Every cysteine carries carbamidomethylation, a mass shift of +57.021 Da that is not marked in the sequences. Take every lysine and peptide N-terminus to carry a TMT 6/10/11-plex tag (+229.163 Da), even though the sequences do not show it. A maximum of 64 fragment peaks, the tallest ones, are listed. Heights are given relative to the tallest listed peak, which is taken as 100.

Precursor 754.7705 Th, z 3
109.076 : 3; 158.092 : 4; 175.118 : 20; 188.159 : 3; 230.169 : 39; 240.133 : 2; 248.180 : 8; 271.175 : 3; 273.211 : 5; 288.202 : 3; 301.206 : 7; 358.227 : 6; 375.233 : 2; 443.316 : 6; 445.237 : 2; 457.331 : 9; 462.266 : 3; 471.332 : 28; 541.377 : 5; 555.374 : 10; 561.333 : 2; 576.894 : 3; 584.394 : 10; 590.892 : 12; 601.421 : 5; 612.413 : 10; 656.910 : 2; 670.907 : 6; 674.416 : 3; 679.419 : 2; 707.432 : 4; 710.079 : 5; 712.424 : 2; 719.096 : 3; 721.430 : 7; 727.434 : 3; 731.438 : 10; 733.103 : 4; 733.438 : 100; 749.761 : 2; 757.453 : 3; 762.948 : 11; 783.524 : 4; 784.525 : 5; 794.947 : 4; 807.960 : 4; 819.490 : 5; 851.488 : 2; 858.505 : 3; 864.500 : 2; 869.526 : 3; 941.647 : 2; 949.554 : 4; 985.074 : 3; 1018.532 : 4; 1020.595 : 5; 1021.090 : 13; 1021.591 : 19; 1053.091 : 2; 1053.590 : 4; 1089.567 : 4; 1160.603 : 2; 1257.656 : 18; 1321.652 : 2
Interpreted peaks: 175.118 is y1, 288.202 is y2, 375.233 is y3, 462.266 is y4, 561.333 is y5, 674.416 is y6, 1321.652 is y12, 301.206 is b1, 358.227 is b2, 584.394 is b4, 941.647 is b5, 471.332 is b5^2+, 555.374 is b7^2+, 590.892 is b8^2+, 670.907 is b9^2+, 721.430 is b10^2+, 794.947 is b11^2+, 851.488 is b12^2+, 158.092 is y1-17, 271.175 is y2-17, 445.237 is y4-17, 757.453 is y7-64, 858.505 is y8-64, 1018.532 is y9-64, 1089.567 is y10-64, 1160.603 is y11-64, 1257.656 is y12-64, 712.424 is b10-18^2+, 273.211 is a1, 443.316 is a3, 733.438 is prec-64^3+, 240.133 is internal-PAA, 230.169 is cleaved tag
Match: AGLLKPAACTM[Oxidation]LVSSLR
Estimated confidence: 0.99
PTMs: oxidation on M11
Formula: C93[13C]8H178N24[15N]2O27S2
Monoisotopic mass: 2261.3005 Da
Precursor mass error: -4.8 ppm
Bond coverage: 14 of 16
Measured neutral mass: 2261.290 Da

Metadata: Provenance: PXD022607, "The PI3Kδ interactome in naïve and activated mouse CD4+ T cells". The sample comes from Mus musculus. Experimental condition: material: CD4+ T cell blasts; extract: streptavidin affinity purification; mixed: p110δ-AviTag vs control pull-down, unstimulated vs TCR-stimulated. Digestion enzyme: trypsin. Data were collected with HCD fragmentation on Q Exactive Plus.